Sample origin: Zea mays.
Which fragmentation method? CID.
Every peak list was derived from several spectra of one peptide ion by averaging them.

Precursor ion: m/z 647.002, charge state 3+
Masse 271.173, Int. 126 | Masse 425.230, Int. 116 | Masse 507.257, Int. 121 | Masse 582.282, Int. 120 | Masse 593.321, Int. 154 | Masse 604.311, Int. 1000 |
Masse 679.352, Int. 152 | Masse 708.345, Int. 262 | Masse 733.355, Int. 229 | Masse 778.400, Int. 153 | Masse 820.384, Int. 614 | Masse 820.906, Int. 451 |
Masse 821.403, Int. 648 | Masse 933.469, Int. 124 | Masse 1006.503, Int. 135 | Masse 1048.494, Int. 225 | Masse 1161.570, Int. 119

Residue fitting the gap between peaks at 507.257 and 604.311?
Observed 97.054, residue mass 97.053, matched to proline (P).

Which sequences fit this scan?
GAAVPDAPVIDISEPGFGAR
Confidence: very strong, 99%
Other contenders: none found

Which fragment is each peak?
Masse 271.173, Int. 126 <?> | Masse 425.230, Int. 116 <internal-PVID> | Masse 507.257, Int. 121 <y(5)> | Masse 582.282, Int. 120 <b(7)> | Masse 593.321, Int. 154 <internal-PDAPVI> | Masse 604.311, Int. 1000 <y(6)> |
Masse 679.352, Int. 152 <?> | Masse 708.345, Int. 262 <?> | Masse 733.355, Int. 229 <y(7)> | Masse 778.400, Int. 153 <b(9)> | Masse 820.384, Int. 614 <y(8)> | Masse 820.906, Int. 451 <y(16)^2> |
Masse 821.403, Int. 648 <y(16)^2+i> | Masse 933.469, Int. 124 <y(9)> | Masse 1006.503, Int. 135 <b(11)> | Masse 1048.494, Int. 225 <y(10)> | Masse 1161.570, Int. 119 <y(11)>

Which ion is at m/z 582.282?
Ion b(7) is the peak at m/z 582.282: the first 7 residues (GAAVPDA), charge 1+.